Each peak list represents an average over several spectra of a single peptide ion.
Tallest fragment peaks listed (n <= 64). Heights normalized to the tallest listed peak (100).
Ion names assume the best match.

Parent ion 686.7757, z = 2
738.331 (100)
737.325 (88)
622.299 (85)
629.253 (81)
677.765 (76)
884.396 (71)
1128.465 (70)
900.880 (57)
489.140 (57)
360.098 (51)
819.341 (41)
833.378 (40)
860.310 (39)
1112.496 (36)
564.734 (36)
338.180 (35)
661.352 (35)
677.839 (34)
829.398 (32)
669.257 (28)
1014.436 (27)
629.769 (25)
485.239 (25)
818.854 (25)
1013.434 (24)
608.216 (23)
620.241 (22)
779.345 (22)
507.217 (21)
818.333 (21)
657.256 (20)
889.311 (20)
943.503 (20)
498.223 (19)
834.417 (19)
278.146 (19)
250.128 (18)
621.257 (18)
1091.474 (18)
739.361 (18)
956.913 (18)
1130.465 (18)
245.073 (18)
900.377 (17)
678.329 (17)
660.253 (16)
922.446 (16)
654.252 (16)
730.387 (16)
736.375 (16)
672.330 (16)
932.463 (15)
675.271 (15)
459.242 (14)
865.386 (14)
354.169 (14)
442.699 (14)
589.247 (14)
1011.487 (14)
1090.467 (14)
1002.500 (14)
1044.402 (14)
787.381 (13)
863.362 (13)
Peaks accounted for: {"b2": 245.073, "y2": 338.180, "b3": 360.098, "y6 2+": 442.699, "y3": 485.239, "b4": 489.140, "y7-H2O 2+": 498.223, "y7 2+": 507.217, "y8 2+": 564.734, "y9-H2O 2+": 620.241, "y4": 622.299, "y9 2+": 629.253, "p-H2O 2+": 677.765, "y5": 737.325, "y6": 884.396, "y7": 1013.434, "y7 iso1": 1014.436, "y8": 1128.465}
Candidates, best first: {"DEDEFDHFYR": "very high, 99%"}
Mods: none; Theoretical neutral mass: 1371.5368 Da; Explained intensity: 44%; Cleavages seen: 8 of 9

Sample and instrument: The biological material was derived from Zea mays. Peptides were fragmented with CID.